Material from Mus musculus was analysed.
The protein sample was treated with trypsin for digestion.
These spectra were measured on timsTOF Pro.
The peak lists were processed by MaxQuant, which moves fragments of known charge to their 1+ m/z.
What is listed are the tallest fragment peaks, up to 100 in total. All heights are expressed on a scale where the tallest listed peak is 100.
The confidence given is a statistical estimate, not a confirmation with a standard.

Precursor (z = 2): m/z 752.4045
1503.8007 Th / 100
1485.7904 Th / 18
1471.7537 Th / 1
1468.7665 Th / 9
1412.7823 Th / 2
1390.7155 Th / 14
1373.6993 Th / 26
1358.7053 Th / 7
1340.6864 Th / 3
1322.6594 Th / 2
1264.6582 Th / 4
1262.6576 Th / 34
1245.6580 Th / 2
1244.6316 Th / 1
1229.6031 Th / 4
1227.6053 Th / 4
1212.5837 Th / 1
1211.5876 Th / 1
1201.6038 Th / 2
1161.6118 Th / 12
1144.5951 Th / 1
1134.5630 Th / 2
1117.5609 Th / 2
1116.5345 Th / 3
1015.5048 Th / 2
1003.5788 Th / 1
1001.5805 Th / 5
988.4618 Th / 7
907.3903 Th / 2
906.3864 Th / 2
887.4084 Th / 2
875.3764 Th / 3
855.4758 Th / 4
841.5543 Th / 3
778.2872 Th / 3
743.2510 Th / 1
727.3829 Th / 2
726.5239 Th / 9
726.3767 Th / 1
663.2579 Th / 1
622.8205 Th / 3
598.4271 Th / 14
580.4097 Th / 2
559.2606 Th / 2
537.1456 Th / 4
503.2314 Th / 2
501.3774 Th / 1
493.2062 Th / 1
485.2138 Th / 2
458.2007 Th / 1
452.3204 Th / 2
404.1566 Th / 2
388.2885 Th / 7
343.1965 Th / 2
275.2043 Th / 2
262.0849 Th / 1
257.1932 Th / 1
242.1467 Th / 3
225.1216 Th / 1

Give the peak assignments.
y2 275.2043
y3 388.2885
y4 501.3774
y5 598.4271
y6 726.5239
y7 841.5543
y8 1001.5805
y9 1161.6118
y10 1262.6576
y11 1390.7155
b2 242.1467
b3 343.1965
b4 503.2314
b5 663.2579
b6 778.2872
b7 906.3864
b9 1116.5345
b10 1229.6031
y9-NH3 1144.5951
y10-H2O 1244.6316
y10-H2O²⁺ 622.8205
y11-NH3 1373.6993
b2-NH3 225.1216
b4-H2O 485.2138
b8-H2O²⁺ 493.2062
b10-H2O 1211.5876
b10-NH3 1212.5837
b11-NH3 1340.6864
a10 1201.6038
prec 1503.8007
TC(cam) internal 262.0849
C(cam)DK internal 404.1566
KPLL internal 452.3204
TC(cam)C(cam)D internal 537.1456

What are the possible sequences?
LQTC(cam)C(cam)DKPLLKK (prob. 99%)

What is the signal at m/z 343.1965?
The peak at m/z 343.1965 is b3: the first 3 residues (LQT), charge 1+.